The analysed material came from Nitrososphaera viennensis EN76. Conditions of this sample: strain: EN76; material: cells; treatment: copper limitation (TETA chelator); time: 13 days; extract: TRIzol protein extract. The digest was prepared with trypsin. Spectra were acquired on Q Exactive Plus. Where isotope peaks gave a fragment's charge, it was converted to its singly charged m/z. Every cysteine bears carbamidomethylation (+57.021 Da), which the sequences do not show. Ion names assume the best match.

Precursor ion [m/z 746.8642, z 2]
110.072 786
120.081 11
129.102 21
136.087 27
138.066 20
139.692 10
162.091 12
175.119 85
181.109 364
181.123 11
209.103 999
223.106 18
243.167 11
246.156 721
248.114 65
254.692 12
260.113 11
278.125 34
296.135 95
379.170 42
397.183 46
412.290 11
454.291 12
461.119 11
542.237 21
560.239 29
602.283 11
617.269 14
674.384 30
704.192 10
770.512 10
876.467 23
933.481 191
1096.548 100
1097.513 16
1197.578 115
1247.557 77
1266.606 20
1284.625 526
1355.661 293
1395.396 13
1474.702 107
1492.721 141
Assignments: 209.10 [b2], 110.07 [imm. H], 246.16 [y2], 1284.63 [y12], 181.11 [a2], 1355.66 [y13], 933.48 [y9], 1492.72 [precursor], 1096.55 [y10], 296.14 [b3], 175.12 [y1], 397.18 [b4], 379.17 [b4-H2O], 278.13 [b3-H2O], 674.38 [y6], 876.47 [y8], 542.24 [b5-H2O], 1266.61 [y12-H2O], 617.27 [b6]
Leading candidate: HASTYGMATLVDAR 0.99
Formula: C63H101N19O21S
Share of listed intensity explained: 87%
Backbone bonds with an ion: 9 of 13
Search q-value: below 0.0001
Source protein: Phosphoglycerate kinase (pgk, A0A060HG26)
Species: Nitrososphaera viennensis
Precursor neutral mass: 1491.714 Da
Order not fixed by the main ion series: M7-A8, T9-D12